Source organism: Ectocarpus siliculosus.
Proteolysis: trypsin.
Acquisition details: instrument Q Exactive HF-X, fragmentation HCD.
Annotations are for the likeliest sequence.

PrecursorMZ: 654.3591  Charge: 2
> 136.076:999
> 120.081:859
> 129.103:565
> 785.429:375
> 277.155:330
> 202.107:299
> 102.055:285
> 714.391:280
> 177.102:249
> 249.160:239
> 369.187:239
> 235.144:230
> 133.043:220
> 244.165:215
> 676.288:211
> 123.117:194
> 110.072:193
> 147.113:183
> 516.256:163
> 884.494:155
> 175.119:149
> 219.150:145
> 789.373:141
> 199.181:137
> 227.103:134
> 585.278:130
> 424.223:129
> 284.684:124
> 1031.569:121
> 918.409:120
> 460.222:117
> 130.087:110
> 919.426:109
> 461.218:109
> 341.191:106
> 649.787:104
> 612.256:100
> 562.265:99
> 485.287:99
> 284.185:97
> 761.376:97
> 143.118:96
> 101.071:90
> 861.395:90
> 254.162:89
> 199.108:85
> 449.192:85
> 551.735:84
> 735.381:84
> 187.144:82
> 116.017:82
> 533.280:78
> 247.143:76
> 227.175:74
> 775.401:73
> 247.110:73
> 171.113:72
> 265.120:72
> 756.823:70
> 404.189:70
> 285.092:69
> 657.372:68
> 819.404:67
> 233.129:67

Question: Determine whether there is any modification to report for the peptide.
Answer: No, there is none to report.

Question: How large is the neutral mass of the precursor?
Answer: 1306.704 Da, i.e. (m/z − 1.00728) × 2.

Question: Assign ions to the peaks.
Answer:
y(1)+: 175.119
y(7)+: 657.372
y(8)+: 714.391
y(9)+: 785.429
y(10)+: 884.494
y(11)+: 1031.569
b(2)+: 277.155
b(3)+: 424.223
y(5)-H2O+: 485.287
a(2)+: 249.160
imm. F: 120.081
imm. Y: 136.076

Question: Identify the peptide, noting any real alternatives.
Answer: {"YLFVAGGPVGTAR": 0.99}

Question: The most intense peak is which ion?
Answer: Assignment for m/z 136.076: imm. Y, i.e. the immonium ion of tyrosine.

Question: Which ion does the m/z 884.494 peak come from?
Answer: m/z 884.494 = y(10)+; the last 10 residues (VAGGPVGTAR), charge 1+.